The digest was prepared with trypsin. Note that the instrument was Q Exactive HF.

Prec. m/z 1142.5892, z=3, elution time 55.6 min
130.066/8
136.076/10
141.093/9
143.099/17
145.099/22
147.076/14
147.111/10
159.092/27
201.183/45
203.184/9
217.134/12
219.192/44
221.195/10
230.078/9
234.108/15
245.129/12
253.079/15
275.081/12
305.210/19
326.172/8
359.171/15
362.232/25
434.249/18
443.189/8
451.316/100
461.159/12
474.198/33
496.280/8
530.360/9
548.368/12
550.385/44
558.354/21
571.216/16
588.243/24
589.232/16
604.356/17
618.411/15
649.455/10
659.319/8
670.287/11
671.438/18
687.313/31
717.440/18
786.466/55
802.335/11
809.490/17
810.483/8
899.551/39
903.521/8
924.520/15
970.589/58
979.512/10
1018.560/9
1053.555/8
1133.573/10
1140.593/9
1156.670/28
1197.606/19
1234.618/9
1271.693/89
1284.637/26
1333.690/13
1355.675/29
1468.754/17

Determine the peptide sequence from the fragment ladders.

In neutral form, the 3+ precursor at m/z 1142.5892 has a mass of 3424.746 Da.

The y series is read from the C-terminus and starts from water plus a proton (19.018):
y1 451.316: +432.298 = K(+304.21)
y2 550.385: +99.069 = V
y3 649.455: +99.070 = V
y4 809.490: +160.035 = C(+57.02)
y5 924.520: +115.030 = D
y6 1053.555: +129.035 = E
y7 1140.593: +87.038 = S
y8 1197.606: +57.013 = G
y9 1284.637: +87.031 = S
y10 1355.675: +71.038 = A
y11 1468.754: +113.079 = L/I
From the last y ion up to MH+: 1957.00 = a gap that this step does not resolve

b ladder, read from the N-terminal end, beginning with a proton (1.007):
b1 362.232: +361.225 = G with the terminal +304.21
b3 558.354: +196.122 = maybe P + V; order not shown
b4 671.438: +113.084 = L/I
b5 786.466: +115.028 = D
b6 899.551: +113.085 = L/I
b7 970.589: +71.038 = A
b8 1156.670: +186.081 = W
b9 1271.693: +115.023 = D

Given the precursor mass, the b ion at 1271.693 and the y ion at 1468.754 break bonds that are 686.31 apart: a gap that this step does not resolve

From these steps alone: [iTRAQ8plex]-G[196.122 Da]LDLAWD[686.31 Da]LASGSEDC[Carbamidomethyl]VVK[iTRAQ8plex]. L is written for L/I.

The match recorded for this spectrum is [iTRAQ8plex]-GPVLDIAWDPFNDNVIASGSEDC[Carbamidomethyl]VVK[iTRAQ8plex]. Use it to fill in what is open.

The gap of 196.122 is PV, calculated 196.121.
The gap of 686.31 is PFNDNV, calculated 686.302.
The peptide's calculated mass is 3424.743 Da.

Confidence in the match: 0.99
Marked peaks: 159.092 W immonium, 217.134 internal PF-CO, 230.078 internal ND, 245.129 internal PF, 359.171 internal PFN, 362.232 b1, 443.189 internal NDNV, 451.316 y1, 474.198 internal DPFN, 530.360 a3, 550.385 y2, 558.354 b3, 588.243 internal PFNDN, 649.455 y3, 671.438 b4, 687.313 internal PFNDNV, 786.466 b5, 809.490 y4, 899.551 b6, 924.520 y5, 970.589 b7, 1053.555 y6, 1140.593 y7, 1156.670 b8, 1197.606 y8, 1271.693 b9, 1284.637 y9, 1355.675 y10, 1468.754 y11